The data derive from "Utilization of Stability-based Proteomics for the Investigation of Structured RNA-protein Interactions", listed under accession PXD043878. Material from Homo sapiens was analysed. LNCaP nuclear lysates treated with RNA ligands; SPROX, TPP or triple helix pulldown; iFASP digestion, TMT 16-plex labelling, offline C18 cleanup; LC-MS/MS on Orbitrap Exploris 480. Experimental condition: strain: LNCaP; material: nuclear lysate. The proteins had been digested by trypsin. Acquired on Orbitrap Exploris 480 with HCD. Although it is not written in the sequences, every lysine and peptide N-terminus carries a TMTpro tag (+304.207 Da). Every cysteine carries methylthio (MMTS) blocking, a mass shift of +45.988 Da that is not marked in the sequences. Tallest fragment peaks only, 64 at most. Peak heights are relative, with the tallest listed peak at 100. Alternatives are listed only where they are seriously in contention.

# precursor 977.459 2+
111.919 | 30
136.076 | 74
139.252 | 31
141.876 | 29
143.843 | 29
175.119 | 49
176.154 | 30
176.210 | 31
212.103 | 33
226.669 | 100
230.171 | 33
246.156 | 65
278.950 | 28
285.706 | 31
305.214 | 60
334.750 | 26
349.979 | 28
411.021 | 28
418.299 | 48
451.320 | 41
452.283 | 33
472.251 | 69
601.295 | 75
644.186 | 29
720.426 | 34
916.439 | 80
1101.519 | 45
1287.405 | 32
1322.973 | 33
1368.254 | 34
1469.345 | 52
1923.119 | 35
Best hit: LCENLDSLDEPEAR
Confidence in the match: strong, 90%
Modified residues: only the fixed ones; Formula: C74[13C]7H133N19[15N]2O30S2; Bond coverage: 6 of 13; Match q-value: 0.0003; Observed mass: 1952.903 Da
Interpreted peaks: y1 175.119 | y2 246.156 | tag ion 305.214 | b1 418.299 | y4 472.251 | y5 601.295 | y8 916.439